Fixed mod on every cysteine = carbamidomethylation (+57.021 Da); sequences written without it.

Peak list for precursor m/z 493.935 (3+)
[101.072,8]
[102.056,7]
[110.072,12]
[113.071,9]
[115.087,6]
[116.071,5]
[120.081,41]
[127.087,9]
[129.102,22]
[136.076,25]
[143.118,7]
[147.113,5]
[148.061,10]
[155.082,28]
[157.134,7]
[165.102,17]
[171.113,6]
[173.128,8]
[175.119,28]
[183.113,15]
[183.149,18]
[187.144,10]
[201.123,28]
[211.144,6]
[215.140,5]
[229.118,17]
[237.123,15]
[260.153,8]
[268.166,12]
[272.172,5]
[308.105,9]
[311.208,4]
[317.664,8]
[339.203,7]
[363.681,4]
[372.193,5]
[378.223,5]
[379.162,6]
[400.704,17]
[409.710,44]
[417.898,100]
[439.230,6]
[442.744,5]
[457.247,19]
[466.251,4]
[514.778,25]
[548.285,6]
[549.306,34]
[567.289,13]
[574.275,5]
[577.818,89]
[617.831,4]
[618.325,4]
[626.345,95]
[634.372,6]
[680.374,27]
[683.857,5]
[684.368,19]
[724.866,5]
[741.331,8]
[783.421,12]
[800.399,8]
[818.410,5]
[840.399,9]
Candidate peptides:
- LDPGLALGPGERER 0.99
Mods: none; Calculated monoisotopic mass: 1478.7841 Da; Protein: Kinesin-like protein KIFC1 (KIFC1, Q9BW19); Species: Homo sapiens; Precursor neutral mass: 1478.783 Da
Annotation:
175.119	y1
372.193	y6++
800.399	y7
400.704	y7++
457.247	y8++
549.306	y10++
577.818	y11++
626.345	y12++
417.898	y12+++
683.857	y13++
229.118	b2
363.681	y6-NH3++
617.831	y12-NH3++
201.123	a2
268.166	int PGL
339.203	int PGLA
102.056	E immonium

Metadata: The specimen is from Homo sapiens. Experimental condition: strain: HEK293T; medium: DMEM with 10% fetal calf serum and 2 mM glutamine; method: Q Exactive, HCD, label-free. Enzymatic digestion was performed using trypsin. MS/MS fragmentation: HCD.